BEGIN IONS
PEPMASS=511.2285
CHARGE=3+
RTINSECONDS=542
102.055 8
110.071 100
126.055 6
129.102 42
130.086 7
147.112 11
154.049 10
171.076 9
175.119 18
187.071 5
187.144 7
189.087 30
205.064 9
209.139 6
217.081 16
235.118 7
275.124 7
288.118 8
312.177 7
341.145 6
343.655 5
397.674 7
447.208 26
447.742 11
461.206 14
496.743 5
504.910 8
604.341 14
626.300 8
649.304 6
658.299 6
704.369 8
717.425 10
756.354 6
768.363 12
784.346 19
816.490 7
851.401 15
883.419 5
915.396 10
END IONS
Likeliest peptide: SEGETIM[+15.9949]SSSM[+15.9949]GKR
Est. probability: 90%
Other contenders: none
Modifications: oxidation on M7 and oxidation on M11 | Chemical formula: C58H102N18O26S2 | Theoretical neutral mass: 1530.6654 Da | Precursor mass error: -1.1 ppm | Share of listed intensity explained: 25% | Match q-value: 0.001
What each peak is: E immonium at 102.055, y1+ at 175.119, a2+ at 189.087, b2+ at 217.081, y12-CH4SO++ at 626.300, y12++ at 658.299, y7-CH4SO+ at 704.369, y7+ at 768.363, y8-CH4SO+ at 851.401, y8+ at 915.396

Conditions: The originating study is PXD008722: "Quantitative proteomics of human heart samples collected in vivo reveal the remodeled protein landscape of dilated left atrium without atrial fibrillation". Taxonomy: Homo sapiens. The sample: material: right atrium biopsy; clinical group: mitral valve regurgitation; fraction: 12. The proteins were cleaved with trypsin. Recorded with HCD fragmentation (instrument: Q Exactive).